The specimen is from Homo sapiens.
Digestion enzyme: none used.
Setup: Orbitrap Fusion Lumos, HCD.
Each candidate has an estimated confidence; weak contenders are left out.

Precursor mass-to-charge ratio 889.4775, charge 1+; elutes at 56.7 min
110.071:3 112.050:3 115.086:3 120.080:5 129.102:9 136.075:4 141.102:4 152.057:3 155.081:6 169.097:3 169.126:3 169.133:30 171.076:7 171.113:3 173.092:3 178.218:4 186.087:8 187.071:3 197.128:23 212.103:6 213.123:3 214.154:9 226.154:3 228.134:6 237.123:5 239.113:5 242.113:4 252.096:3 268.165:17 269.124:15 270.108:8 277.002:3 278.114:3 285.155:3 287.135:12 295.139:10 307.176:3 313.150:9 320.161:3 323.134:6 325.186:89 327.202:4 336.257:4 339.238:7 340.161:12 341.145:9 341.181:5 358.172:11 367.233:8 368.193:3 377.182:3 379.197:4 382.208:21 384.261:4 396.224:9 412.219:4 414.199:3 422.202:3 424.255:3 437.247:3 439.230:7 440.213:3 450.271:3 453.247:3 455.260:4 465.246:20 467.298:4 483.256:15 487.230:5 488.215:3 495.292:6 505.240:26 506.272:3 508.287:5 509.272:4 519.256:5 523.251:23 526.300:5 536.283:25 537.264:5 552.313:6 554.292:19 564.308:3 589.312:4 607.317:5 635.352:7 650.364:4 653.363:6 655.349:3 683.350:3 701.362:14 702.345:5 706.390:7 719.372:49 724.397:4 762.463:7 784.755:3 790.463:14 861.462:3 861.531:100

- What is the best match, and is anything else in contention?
  VAPVQGTAF
Posterior probability: 0.99

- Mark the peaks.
  PVQ internal (325.186) | y7 (719.372) | y5-H2O (505.240) | y5 (523.251) | PVQG internal (382.208) | PVQGTA internal (554.292) | b3 (268.165) | QGT-H2O internal (269.124) | PVQGT internal (483.256) | y7-H2O (701.362) | QGT internal (287.135) | QGTA internal (358.172) | APVQ internal (396.224) | b4 (367.233) | b8-H2O (706.390) | b7-H2O (635.352) | a4 (339.238) | b6 (552.313) | b7 (653.363) | b5 (495.292) | y7-NH3 (702.345) | y2 (237.123) | imm(F) (120.080) | a5 (467.298) | b8 (724.397) | y3-H2O (320.161) | VQG internal (285.155) | b2 (171.113) | y4-H2O (377.182)

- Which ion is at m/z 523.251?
  The m/z 523.251 peak is y5, meaning the last 5 residues (QGTAF), charge 1+.

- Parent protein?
  Galactose mutarotase (GALM, Q96C23), residues 214 to 222.